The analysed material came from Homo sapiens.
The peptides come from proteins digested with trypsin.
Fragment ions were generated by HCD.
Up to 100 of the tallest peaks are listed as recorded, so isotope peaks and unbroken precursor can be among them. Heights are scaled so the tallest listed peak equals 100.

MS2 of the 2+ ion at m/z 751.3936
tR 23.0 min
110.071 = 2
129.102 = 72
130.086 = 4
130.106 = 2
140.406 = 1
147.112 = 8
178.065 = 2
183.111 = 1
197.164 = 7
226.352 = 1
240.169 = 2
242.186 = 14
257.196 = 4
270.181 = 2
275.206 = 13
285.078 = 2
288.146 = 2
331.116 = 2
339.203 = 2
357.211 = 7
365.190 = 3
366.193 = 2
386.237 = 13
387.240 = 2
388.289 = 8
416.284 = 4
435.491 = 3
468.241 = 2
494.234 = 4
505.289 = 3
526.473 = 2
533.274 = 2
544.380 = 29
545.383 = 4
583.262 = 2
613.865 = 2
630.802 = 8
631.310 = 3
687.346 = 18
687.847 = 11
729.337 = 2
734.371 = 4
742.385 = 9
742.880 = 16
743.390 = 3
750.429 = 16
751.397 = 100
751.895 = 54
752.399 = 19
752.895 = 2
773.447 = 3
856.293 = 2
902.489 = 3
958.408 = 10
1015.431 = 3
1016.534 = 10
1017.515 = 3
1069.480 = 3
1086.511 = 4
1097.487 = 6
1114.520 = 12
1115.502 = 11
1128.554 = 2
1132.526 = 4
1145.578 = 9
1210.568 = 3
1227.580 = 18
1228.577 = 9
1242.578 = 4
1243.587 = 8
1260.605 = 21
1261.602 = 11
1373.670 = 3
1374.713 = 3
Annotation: {"147.112": "y1", "275.206": "y2", "388.289": "y3", "544.380": "y5", "773.447": "y7", "902.489": "y8", "1016.534": "y9", "1145.578": "y10", "1260.605": "y11", "630.802": "y11²⁺", "1373.670": "y12", "687.346": "y12²⁺", "242.186": "b2", "357.211": "b3", "729.337": "b6", "958.408": "b8", "1015.431": "b9", "1227.580": "b11", "129.102": "y1-H2O", "130.086": "y1-NH3", "257.196": "y2-H2O", "1128.554": "y10-NH3", "1242.578": "y11-H2O", "1243.587": "y11-NH3", "339.203": "b3-H2O", "468.241": "b4-H2O", "583.262": "b5-NH3", "1210.568": "b11-NH3", "742.385": "precursor-H2O²⁺", "742.880": "precursor-NH3²⁺", "751.397": "precursor²⁺", "270.181": "internal GVL", "130.106": "y1-H2O iso1", "545.383": "y5 iso1", "687.847": "y12²⁺ iso1", "751.895": "precursor²⁺ iso1", "752.399": "precursor²⁺ iso2", "752.895": "precursor²⁺ iso3", "1228.577": "b11 iso1", "1261.602": "y11 iso1"}
Suggested sequence: KIDENENN[+0.9840]GVLKK [very strong, 99%]
Modified residues: deamidation on N8 | Calculated mass: 1500.7784 Da | Residues whose order the peaks leave open: N7-N8